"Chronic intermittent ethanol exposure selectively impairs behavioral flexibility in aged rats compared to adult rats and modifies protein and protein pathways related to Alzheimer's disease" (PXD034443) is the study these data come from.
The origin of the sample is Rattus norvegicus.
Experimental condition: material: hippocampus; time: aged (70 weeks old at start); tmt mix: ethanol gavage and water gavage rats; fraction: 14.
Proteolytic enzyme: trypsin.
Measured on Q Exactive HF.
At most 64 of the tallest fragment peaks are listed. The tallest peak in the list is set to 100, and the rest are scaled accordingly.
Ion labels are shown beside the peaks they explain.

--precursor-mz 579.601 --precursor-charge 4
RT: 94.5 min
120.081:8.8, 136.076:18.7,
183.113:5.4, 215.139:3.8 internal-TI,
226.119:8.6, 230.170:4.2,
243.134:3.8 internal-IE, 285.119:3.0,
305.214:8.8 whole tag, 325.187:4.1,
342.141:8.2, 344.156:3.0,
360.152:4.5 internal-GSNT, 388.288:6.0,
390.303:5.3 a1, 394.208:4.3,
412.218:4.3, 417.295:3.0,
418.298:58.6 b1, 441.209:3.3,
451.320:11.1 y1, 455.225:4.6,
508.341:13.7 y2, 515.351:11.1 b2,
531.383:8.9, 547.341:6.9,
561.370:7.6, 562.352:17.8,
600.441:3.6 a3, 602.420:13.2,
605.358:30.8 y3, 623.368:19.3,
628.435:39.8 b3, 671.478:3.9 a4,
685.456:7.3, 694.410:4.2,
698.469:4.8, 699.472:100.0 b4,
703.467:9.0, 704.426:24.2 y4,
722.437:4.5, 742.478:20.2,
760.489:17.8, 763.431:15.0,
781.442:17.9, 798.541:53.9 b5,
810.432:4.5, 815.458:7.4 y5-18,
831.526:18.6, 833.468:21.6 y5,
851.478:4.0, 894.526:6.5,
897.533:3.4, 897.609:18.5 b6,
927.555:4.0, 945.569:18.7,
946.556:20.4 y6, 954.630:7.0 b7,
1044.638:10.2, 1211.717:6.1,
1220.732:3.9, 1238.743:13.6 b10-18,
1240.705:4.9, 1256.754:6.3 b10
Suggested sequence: [TMTpro]-LPLAVVGSNTIIEVN[Ammonia-loss]GK[TMTpro] - favoured
Observed mass: 2314.375 Da